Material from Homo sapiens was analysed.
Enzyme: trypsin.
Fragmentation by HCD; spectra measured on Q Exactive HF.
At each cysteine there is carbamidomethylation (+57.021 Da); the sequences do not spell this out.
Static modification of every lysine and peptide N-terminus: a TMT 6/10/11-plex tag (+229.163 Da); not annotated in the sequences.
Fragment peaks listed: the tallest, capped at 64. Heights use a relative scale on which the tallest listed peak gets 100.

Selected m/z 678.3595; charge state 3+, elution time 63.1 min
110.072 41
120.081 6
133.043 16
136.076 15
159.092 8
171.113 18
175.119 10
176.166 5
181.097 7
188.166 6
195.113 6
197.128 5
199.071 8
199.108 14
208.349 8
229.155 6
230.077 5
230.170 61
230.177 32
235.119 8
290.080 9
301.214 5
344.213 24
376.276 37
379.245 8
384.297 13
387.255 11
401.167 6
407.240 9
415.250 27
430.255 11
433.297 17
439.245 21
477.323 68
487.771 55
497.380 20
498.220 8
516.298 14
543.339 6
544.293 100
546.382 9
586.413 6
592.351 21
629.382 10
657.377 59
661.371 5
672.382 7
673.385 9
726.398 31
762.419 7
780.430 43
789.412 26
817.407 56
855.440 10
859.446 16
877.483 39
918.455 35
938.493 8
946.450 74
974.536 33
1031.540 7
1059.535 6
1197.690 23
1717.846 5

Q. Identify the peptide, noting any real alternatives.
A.
#1 NAELCEIPPTSDTK | 99%

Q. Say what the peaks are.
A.
133.043 → immonium C(cam)
171.113 → int(PT-CO)
181.097 → int(PT-H2O)
195.113 → int(PP)
199.108 → int(PT)
230.170 → tag ion
290.080 → int(CE)
344.213 → b1
376.276 → y1
387.255 → a2
401.167 → int(PTSD)
415.250 → b2
439.245 → y6++
477.323 → y2
487.771 → y7++
498.220 → int(PPTSD)
516.298 → a3
544.293 → b3
592.351 → y3
629.382 → a4
657.377 → b4
661.371 → y4-H2O
762.419 → y5-H2O
780.430 → y5
789.412 → a5
817.407 → b5
877.483 → y6
918.455 → a6
946.450 → b6
974.536 → y7
1031.540 → a7
1059.535 → b7

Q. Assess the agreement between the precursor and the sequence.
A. With a calculated m/z of 678.3590, the error comes to +0.7 ppm.

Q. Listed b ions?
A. b1, b2, b3, b4, b5, b6 and b7.

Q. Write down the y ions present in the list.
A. y1, y2, y3, y5, y6 and y7.

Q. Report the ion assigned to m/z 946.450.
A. m/z 946.450: b6, the first 6 residues (NAELCE), charge 1+.